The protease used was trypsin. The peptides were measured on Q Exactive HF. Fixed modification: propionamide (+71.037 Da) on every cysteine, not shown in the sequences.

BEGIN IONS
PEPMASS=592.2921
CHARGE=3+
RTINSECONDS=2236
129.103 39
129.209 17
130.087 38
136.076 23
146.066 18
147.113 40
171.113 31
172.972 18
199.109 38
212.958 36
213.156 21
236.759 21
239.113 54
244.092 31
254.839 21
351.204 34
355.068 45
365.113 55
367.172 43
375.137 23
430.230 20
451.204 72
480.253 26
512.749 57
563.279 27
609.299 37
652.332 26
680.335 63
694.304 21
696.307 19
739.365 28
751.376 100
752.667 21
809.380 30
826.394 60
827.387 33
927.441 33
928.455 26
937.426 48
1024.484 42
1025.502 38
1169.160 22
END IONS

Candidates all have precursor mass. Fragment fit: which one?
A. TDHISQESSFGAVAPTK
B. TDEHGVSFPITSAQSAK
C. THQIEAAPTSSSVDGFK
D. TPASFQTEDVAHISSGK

Candidate C. The b and y ions that match come to 1 for A, 1 for B, 14 for C and 2 for D.

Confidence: 99%
Peak annotations: 751.376 is b7+; 680.335 is b6+; 826.394 is y8+; 512.749 is y10++; 239.113 is b2+; 367.172 is b3+; 1024.484 is y10+; 147.113 is y1+; 129.103 is y1-H2O+; 130.087 is y1-NH3+; 199.109 is internal PT; 609.299 is b5+; 351.204 is y3+; 927.441 is y9+; 171.113 is internal PT-CO; 809.380 is y8-NH3+; 739.365 is y7+; 480.253 is b4+; 652.332 is y6+